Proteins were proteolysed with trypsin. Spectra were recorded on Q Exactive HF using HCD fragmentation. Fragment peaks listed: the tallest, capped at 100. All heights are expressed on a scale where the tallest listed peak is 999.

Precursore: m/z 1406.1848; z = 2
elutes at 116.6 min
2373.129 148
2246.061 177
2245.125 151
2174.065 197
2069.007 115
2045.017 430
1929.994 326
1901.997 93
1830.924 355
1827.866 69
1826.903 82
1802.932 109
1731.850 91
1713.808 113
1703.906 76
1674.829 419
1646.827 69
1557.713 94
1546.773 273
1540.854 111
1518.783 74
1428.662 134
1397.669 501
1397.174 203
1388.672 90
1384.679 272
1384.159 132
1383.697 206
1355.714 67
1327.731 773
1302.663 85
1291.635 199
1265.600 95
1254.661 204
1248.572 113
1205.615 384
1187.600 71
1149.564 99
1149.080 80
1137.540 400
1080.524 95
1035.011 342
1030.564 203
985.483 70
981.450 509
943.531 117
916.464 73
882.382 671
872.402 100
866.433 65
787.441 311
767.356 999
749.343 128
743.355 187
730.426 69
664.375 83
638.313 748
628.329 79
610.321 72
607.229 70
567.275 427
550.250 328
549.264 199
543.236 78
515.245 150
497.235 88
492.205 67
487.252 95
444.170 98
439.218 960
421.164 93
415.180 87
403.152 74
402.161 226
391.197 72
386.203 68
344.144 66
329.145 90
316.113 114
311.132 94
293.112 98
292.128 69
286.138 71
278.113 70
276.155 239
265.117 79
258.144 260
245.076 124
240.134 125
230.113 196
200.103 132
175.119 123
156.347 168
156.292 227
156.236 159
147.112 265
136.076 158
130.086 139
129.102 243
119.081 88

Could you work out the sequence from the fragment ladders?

The neutral mass of the precursor (m/z 1406.1848, 2+) is 2810.355 Da.

Stepping through the y ions from the C-terminus, beginning from water plus a proton (19.018):
y1 147.112: +128.094 = K
y2 276.155: +129.043 = E
y3 439.218: +163.063 = Y
y4 567.275: +128.057 = Q
y5 638.313: +71.038 = A
y6 767.356: +129.043 = E
y7 882.382: +115.026 = D
y8 981.450: +99.068 = V
y9 1080.524: +99.074 = V
y10 1137.540: +57.016 = G
y11 1265.600: +128.060 = Q
y12 1428.662: +163.062 = Y
y13 1557.713: +129.051 = E
y14 1713.808: +156.095 = R
y15 1826.903: +113.095 = L/I
MH+ exceeds the last y ion by 984.46, corresponding to a gap, not read here

From the N-terminus, the b series, with one proton (1.007) as its origin:
b2 230.113: +229.106 = tentatively Q + T, order unknown
b4 402.161: +172.048 = tentatively D + G, order unknown
b5 515.245: +113.084 = L/I
b6 628.329: +113.084 = L/I
b7 743.355: +115.026 = D
b8 872.402: +129.047 = E
b9 985.483: +113.081 = L/I
b11 1254.661: +269.178 = tentatively L/I + R, order unknown
b12 1383.697: +129.036 = E
b13 1546.773: +163.076 = Y
b14 1674.829: +128.056 = Q
b15 1731.850: +57.021 = G
b16 1830.924: +99.074 = V
b17 1929.994: +99.070 = V
b18 2045.017: +115.023 = D
b19 2174.065: +129.048 = E

From these steps alone: (229.106 Da)(172.048 Da)LLDELLREYQGVVDEAQYEK. Each L may be isoleucine.

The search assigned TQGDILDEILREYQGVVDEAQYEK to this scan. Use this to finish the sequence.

229.106: TQ, 229.106 by calculation
172.048: GD, 172.048 by calculation
Calculated mass 2810.361 Da; observed 2810.355 Da.

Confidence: almost certain
Annotation: y1-H2O+ = 129.102, y1-NH3+ = 130.086, Imm-Y = 136.076, y1+ = 147.112, internal AQ = 200.103, b2+ = 230.113, internal DE = 245.076, y2-H2O+ = 258.144, internal EY-CO = 265.117, y2+ = 276.155, internal GDI = 286.138, internal YQ = 292.128, internal EY = 293.112, internal EAQ-H2O = 311.132, internal DEA = 316.113, internal EAQ = 329.145, internal VDE = 344.144, b4+ = 402.161, internal VDEA = 415.180, y3+ = 439.218, internal DEAQ = 444.170, a5+ = 487.252, internal EAQY = 492.205, b5-H2O+ = 497.235, b5+ = 515.245, y4-H2O+ = 549.264, y4-NH3+ = 550.250, y4+ = 567.275, b6-H2O+ = 610.321, b6+ = 628.329, y5+ = 638.313, b7+ = 743.355, y6-H2O+ = 749.343, y6+ = 767.356, b15++ = 866.433, b8+ = 872.402, y7+ = 882.382, y8+ = 981.450, b9+ = 985.483, y17++ = 1035.011, y9+ = 1080.524, y10+ = 1137.540, y20++ = 1205.615, y11-NH3+ = 1248.572, b11+ = 1254.661, y11+ = 1265.600, y22++ = 1291.635, a12+ = 1355.714, b12+ = 1383.697, prec-H2O++ = 1397.174, prec-NH3++ = 1397.669, y12+ = 1428.662, a13+ = 1518.783, b13+ = 1546.773, y13+ = 1557.713, a14+ = 1646.827, b14+ = 1674.829, y14+ = 1713.808, b15+ = 1731.850, a16+ = 1802.932, y15+ = 1826.903, b16+ = 1830.924, a17+ = 1901.997, b17+ = 1929.994, b18+ = 2045.017, y17+ = 2069.007, b19+ = 2174.065